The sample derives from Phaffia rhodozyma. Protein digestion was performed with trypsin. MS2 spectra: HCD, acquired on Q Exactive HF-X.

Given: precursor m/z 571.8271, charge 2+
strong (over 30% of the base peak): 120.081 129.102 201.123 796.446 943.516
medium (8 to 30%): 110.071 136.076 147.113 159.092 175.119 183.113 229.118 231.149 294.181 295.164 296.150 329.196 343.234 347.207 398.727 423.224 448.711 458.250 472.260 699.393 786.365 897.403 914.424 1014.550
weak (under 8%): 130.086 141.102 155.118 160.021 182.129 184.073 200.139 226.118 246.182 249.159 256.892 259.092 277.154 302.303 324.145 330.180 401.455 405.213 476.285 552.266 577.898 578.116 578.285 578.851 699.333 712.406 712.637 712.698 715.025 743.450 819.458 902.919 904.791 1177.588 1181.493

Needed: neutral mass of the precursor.
It is 1141.640 Da, since (m/z − 1.00728) × 2 gives that value.

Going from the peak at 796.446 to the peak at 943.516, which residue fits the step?
Gap 147.070: phenylalanine (F), residue mass 147.068.

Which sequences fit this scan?
* KAFPQLPWR	0.99

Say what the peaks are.
- Imm-F, 120.081
- Imm-W, 159.092
- y1, 175.119
- b2-H2O, 182.129
- b2-NH3, 183.113
- b2, 200.139
- b3-H2O, 329.196
- b3-NH3, 330.180
- b3, 347.207
- y6++, 398.727
- y3, 458.250
- y7++, 472.260
- y5, 699.393
- y6, 796.446
- y7, 943.516
- y8, 1014.550
Probably co-isolated: DIQSFEEFK (2+), giving y1 147.113, b2 229.118, y2 294.181, y3 423.224, y4 552.266, y5 699.333, y6 786.365, y7 914.424